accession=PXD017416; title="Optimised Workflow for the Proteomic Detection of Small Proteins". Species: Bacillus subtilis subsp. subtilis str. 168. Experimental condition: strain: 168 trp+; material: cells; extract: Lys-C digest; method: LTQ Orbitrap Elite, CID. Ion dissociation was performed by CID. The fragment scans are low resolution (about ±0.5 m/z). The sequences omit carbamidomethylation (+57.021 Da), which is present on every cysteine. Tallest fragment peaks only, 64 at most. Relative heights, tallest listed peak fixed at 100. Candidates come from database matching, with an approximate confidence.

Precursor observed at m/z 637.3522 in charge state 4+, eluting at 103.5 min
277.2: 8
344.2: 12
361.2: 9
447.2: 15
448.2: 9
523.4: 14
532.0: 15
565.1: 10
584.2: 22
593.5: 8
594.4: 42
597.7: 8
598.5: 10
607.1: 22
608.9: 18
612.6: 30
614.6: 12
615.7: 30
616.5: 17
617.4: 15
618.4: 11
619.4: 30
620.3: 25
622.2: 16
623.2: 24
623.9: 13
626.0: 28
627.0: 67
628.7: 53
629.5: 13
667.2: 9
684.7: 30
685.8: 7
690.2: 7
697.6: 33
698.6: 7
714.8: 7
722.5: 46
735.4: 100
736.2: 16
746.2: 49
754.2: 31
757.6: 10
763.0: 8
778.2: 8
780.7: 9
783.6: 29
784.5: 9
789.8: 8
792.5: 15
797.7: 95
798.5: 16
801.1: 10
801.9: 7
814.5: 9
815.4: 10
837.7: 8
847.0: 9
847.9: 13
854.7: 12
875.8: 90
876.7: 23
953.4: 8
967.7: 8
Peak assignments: 754.2 = y12^2, 797.7 = y13^2, 847.0 = y14^2, 875.8 = y15^2, 967.7 = y17^2, 735.4 = y19^3, 344.2 = b3, 854.7 = b8, 953.4 = b9
Call: DGK[+43.0058]IRAIGVSNFQVHHLEELLK
Reliability: 0.50
Alternatives: [+43.0058]-DGKIRAIGVSNFQVHHLEELLK - 0.30
Protein match: Glyoxal reductase (yvgN, O32210)
Protein positions: 132-153
Measured neutral mass: 2545.380 Da